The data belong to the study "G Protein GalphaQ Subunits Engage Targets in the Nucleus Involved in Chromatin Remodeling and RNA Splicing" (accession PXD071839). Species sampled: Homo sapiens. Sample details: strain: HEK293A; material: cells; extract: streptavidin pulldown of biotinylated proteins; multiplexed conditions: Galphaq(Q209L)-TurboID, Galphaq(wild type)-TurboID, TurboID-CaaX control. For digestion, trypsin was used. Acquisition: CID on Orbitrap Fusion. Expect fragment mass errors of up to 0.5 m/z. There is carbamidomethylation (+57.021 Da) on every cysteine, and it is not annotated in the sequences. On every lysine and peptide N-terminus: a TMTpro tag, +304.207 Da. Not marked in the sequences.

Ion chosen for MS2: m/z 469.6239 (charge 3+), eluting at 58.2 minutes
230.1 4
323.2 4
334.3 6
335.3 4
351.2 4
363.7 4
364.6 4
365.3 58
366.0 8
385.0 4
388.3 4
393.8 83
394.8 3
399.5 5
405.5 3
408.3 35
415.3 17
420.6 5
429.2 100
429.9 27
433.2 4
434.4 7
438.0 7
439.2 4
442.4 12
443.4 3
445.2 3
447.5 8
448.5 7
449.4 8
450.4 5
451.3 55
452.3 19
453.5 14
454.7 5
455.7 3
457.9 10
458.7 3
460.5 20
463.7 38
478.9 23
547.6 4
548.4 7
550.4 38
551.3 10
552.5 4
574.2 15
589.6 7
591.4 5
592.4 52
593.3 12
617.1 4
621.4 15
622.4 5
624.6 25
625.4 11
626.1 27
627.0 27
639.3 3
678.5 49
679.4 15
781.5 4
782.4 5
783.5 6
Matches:
#1 STVHGAVK, probability 0.99
Elemental formula: C50[13C]14H109N13[15N]4O17; Matched intensity: 62%; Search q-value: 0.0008; Order taken from the database: S1-T2
Fragment assignments:
230.1 4 ?
323.2 4 ?
334.3 6 ?
335.3 4 ?
351.2 4 ?
363.7 4 ?
364.6 4 ?
365.3 58 b4++
366.0 8 ?
385.0 4 ?
388.3 4 ?
393.8 83 b5++
394.8 3 ?
399.5 5 ?
405.5 3 ?
408.3 35 y5++
415.3 17 ?
420.6 5 ?
429.2 100 b6++
429.9 27 ?
433.2 4 ?
434.4 7 ?
438.0 7 ?
439.2 4 ?
442.4 12 ?
443.4 3 ?
445.2 3 ?
447.5 8 ?
448.5 7 ?
449.4 8 ?
450.4 5 ?
451.3 55 y1+
452.3 19 y1+ iso1
453.5 14 ?
454.7 5 ?
455.7 3 ?
457.9 10 y6++
458.7 3 ?
460.5 20 ?
463.7 38 precursor-H2O+++
478.9 23 b7++
547.6 4 ?
548.4 7 ?
550.4 38 y2+
551.3 10 y2+ iso1
552.5 4 ?
574.2 15 ?
589.6 7 ?
591.4 5 ?
592.4 52 b3+
593.3 12 b3+ iso1
617.1 4 ?
621.4 15 y3+
622.4 5 y3+ iso1
624.6 25 ?
625.4 11 ?
626.1 27 ?
627.0 27 ?
639.3 3 ?
678.5 49 y4+
679.4 15 y4+ iso1
781.5 4 ?
782.4 5 ?
783.5 6 ?